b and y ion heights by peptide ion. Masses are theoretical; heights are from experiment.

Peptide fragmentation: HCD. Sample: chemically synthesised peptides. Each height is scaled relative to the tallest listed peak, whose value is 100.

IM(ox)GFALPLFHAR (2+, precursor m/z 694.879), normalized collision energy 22
175.119/2 = y1
246.156/3 = y2
261.127/27 = b2
318.148/6 = b3
383.215/5 = y3
465.217/14 = b4
530.283/7 = y4
536.254/18 = b5
564.819/11 = y10^2
638.337/27 = y11^2
649.338/32 = b6
740.420/100 = y6
853.504/23 = y7
924.541/35 = y8
1006.543/4 = b9
1071.610/6 = y9
1128.631/59 = y10
1143.602/4 = b10

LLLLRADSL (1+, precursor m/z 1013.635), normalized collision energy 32
227.175/28 = b2
340.259/28 = b3
453.344/3 = b4
561.299/4 = y5
609.445/21 = b5
680.482/4 = b6
787.467/3 = y7
795.509/100 = b7
882.541/10 = b8
900.551/95 = y8

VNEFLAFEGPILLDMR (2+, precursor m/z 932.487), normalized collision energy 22
175.119/4 = y1
306.159/9 = y2
343.161/13 = b3
421.186/24 = y3
490.230/15 = b4
534.270/11 = y4
603.314/20 = b5
647.354/11 = y5
674.351/37 = b6
821.419/21 = b7
857.491/37 = y7
914.513/100 = y8
950.462/34 = b8
1007.483/16 = b9
1043.555/61 = y9
1190.624/71 = y10
1261.661/58 = y11
1374.745/23 = y12

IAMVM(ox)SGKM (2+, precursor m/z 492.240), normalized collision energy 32
150.058/27 = y1
185.128/85 = b2
278.153/15 = y2
316.169/12 = b3
334.659/5 = y6^2
335.175/17 = y3
400.179/15 = y7^2
415.237/2 = b4
422.207/54 = y4
435.698/4 = y8^2
562.273/1 = b5
569.242/50 = y5
668.311/49 = y6
799.351/100 = y7
870.388/99 = y8

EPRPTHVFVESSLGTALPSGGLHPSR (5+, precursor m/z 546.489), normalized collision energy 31
175.119/4 = y1
180.106/1 = y3^2
227.103/2 = b2
248.635/2 = y4^2
303.163/17 = y9^3
340.858/1 = y10^3
359.204/19 = y3
359.685/7 = b6^2
362.198/5 = y7^2
383.204/1 = b3
405.714/14 = y8^2
409.219/7 = b7^2
454.241/100 = y9^2
482.754/10 = b8^2
496.263/9 = y4
510.783/15 = y10^2
532.288/11 = b9^2
546.614/5 = b15^3
555.957/3 = y17^3
596.809/9 = b10^2
609.347/3 = y5
625.336/2 = y13^2
640.325/6 = b11^2
640.339/6 = b18^3
683.841/10 = b12^2
718.363/4 = b6
723.390/9 = y7
725.394/2 = y15^2
740.383/2 = b13^2
768.894/5 = b14^2
768.910/5 = y16^2
810.422/19 = y8
817.432/4 = b7
819.418/2 = b15^2
854.936/3 = b16^2
907.474/13 = y9

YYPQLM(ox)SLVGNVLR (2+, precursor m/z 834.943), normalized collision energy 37
175.119/36 = y1
288.203/12 = y2
327.134/11 = b2
387.271/7 = y3
424.187/1 = b3
501.314/7 = y4
502.781/1 = y9^2
558.336/81 = y5
623.353/2 = y11^2
657.404/70 = y6
671.879/23 = y12^2
770.488/38 = y7
857.520/100 = y8
1004.556/37 = y9
1117.640/35 = y10
1245.698/8 = y11
1342.751/11 = y12

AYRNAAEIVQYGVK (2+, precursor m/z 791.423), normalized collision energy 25
147.113/79 = y1
246.181/23 = y2
303.203/84 = y3
445.230/20 = b8^2
466.266/100 = y4
494.764/28 = b9^2
558.793/28 = b10^2
594.325/37 = y5
668.836/85 = b12^2
693.393/31 = y6
776.369/85 = b7
889.453/86 = b8
988.521/95 = b9
1116.580/36 = b10
1279.643/41 = b11
1336.664/35 = b12
1435.733/31 = b13

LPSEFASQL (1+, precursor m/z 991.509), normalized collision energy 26
211.144/8 = b2
260.160/7 = y2
298.176/4 = b3
347.193/11 = y3
418.230/5 = y4
427.219/32 = b4
565.298/22 = y5
574.287/60 = b5
645.324/100 = b6
694.341/7 = y6
732.356/43 = b7
781.373/6 = y7
860.415/84 = b8
878.425/45 = y8

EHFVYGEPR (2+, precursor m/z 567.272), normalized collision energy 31
175.119/6 = y1
267.109/63 = b2
272.172/61 = y2
401.214/1 = y3
414.177/38 = b3
458.236/19 = y4
502.751/14 = y8^2
513.246/7 = b4
621.299/54 = y5
676.309/2 = b5
720.367/55 = y6
733.330/3 = b6
862.373/2 = b7
867.436/100 = y7
1004.495/1 = y8

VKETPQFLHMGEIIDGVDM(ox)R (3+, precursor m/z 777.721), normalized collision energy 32
175.119/25 = y1
228.171/73 = b2
322.154/100 = y2
357.213/39 = b3
458.261/13 = b4
540.795/9 = b9^2
593.271/74 = y5
694.818/12 = y12^2
699.348/33 = b12^2
708.298/36 = y6
821.382/49 = y7
869.945/8 = b15^2
934.466/10 = y8
937.450/66 = y16^2
943.525/11 = b8
987.974/27 = y17^2
1052.495/40 = y18^2
1080.584/10 = b9
1120.530/41 = y10
1251.571/19 = y11
1388.630/9 = y12

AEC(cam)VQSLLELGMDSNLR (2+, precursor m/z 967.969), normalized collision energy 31
175.119/12 = y1
201.087/13 = b2
361.118/61 = b3
402.246/4 = y3
460.186/15 = b4
489.278/38 = y4
588.245/4 = b5
604.305/20 = y5
675.277/9 = b6
735.345/17 = y6
788.361/11 = b7
792.367/100 = y7
901.445/9 = b8
905.451/73 = y8
1030.487/8 = b9
1034.494/79 = y9
1147.578/91 = y10
1260.662/34 = y11
1347.694/60 = y12
1475.752/30 = y13
1574.821/7 = y14